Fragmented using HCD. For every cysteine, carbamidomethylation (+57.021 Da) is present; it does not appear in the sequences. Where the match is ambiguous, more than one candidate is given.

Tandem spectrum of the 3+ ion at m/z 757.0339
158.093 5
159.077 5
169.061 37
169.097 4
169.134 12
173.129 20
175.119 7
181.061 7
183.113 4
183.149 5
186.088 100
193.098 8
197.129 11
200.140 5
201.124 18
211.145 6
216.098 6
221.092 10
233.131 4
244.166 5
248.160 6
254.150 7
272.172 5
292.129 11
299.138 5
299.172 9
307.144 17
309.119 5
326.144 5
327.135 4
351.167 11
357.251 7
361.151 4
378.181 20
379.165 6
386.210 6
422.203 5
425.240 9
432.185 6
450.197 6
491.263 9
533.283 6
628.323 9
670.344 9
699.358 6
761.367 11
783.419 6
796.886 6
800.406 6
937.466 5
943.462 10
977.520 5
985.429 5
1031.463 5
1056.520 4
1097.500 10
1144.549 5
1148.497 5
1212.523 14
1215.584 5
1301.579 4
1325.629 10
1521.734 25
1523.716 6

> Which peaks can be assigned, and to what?
307.14 y2
378.18 y3
491.26 y4
628.32 y5
699.36 y6
800.41 y7
937.47 y8
1097.50 y9
1212.52 y10
1521.73 y13
761.37 y13++
796.89 y14++
186.09 b2
299.17 b3
361.15 y3-NH3
169.06 b2-NH3
158.09 a2
159.08 int(SA)
169.10 int(AP)
169.13 int(PV-CO)
173.13 int(IS-CO)
183.11 int(IS-H2O)
193.10 int(GY-CO)
197.13 int(PV)
201.12 int(IS)
216.10 int(SAG)
221.09 int(GY)
292.13 int(AGY)
425.24 int(PVLD)

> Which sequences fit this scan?
- GQISAGYAPVLDCHTAHIACK - 0.99